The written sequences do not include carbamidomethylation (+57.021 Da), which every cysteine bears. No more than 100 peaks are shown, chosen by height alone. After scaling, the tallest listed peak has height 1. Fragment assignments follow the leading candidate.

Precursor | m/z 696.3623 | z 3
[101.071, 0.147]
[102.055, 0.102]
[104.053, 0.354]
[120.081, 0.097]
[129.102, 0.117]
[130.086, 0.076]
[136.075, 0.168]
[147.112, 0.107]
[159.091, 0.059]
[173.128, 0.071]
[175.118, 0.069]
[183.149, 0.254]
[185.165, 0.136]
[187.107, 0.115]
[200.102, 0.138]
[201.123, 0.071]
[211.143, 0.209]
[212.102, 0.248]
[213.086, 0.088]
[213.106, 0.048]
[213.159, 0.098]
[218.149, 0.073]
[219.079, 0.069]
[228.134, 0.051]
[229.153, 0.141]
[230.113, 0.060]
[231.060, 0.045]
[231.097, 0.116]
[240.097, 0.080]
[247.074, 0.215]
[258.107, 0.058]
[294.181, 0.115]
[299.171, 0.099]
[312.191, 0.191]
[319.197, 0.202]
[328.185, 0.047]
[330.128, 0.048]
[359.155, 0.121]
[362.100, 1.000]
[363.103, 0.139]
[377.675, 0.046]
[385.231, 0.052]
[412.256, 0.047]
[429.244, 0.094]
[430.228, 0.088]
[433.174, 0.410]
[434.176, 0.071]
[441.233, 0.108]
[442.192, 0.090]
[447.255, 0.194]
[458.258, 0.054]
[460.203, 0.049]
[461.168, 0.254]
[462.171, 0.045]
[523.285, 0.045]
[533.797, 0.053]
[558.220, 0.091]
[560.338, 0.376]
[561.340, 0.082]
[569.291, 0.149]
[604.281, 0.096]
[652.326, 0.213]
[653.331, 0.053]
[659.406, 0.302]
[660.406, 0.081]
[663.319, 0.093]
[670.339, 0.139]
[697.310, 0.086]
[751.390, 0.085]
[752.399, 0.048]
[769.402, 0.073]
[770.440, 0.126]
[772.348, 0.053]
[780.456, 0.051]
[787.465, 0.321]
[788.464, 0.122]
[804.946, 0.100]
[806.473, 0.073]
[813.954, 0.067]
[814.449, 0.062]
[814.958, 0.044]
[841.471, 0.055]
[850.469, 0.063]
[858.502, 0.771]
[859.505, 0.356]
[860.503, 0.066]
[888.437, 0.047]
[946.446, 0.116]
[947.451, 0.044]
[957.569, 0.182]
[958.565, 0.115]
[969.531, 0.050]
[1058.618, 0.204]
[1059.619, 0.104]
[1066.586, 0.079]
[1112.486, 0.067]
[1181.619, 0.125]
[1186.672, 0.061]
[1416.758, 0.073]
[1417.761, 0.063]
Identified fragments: 147.112 (y(1)), 218.149 (y(2)), 319.197 (y(3)), 447.255 (y(4)), 560.338 (y(5)), 659.406 (y(6)), 787.465 (y(7)), 858.502 (y(8)), 957.569 (y(9)), 1058.618 (y(10)), 1186.672 (y(11)), 1416.758 (y(13)), 813.954 (y(15)^2), 247.074 (b(2)), 362.100 (b(3)), 461.168 (b(4)), 558.220 (b(5)), 772.348 (b(7)), 129.102 (y(1)-18), 130.086 (y(1)-17), 201.123 (y(2)-17), 429.244 (y(4)-18), 430.228 (y(4)-17), 770.440 (y(7)-17), 385.231 (y(7)-18^2), 841.471 (y(8)-17), 804.946 (y(15)-18^2), 1112.486 (b(10)-18), 219.079 (a(2)), 433.174 (a(4)), 183.149 (int(PI-28)), 185.165 (int(VI-28)), 200.102 (int(AQ)), 211.143 (int(PI)), 212.102 (int(QT-18)), 213.086 (int(TE-18)), 213.159 (int(VI)), 228.134 (int(QV)), 230.113 (int(QT)), 231.060 (int(DD)), 231.097 (int(TE)), 240.097 (int(EQ-18)), 258.107 (int(EQ)), 294.181 (int(PIT-18)), 299.171 (int(VAQ)), 312.191 (int(PIT)), 330.128 (int(DDV)), 359.155 (int(TEQ)), 412.256 (int(AQVI)), 441.233 (int(PITE)), 460.203 (int(TEQT)), 569.291 (int(PITEQ)), 670.339 (int(PITEQT)), 101.071 (immonium Q), 102.055 (immonium E), 104.053 (immonium M), 213.106 (int(QT-18) M+1), 363.103 (b(3) M+1), 434.176 (a(4) M+1), 462.171 (b(4) M+1), 561.340 (y(5) M+1), 660.406 (y(6) M+1), 788.464 (y(7) M+1), 814.449 (y(15)^2 M+1), 814.958 (y(15)^2 M+2), 859.505 (y(8) M+1), 860.503 (y(8) M+2), 958.565 (y(9) M+1), 1059.619 (y(10) M+1), 1417.761 (y(13) M+1)
Ranking:
1) MDDVPITEQTVAQVIQTAK	firm, 99%
Mods: none | Chemical formula: C89H151N23O32S | Monoisotopic mass: 2086.0616 Da | Share of listed intensity explained: 81% | Backbone bonds with an ion: 17 of 18 | Source protein: Coatomer subunit zeta (LOC116293720, A0A6P8HWK7) | Protein positions: 150-168

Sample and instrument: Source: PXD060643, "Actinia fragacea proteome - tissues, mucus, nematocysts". The analysed material came from Actinia fragacea. The sample: material: nematocysts; extract: SDT buffer protein extract, trypsin digest. Enzyme used for proteolysis: trypsin. MS instrument: Q Exactive HF.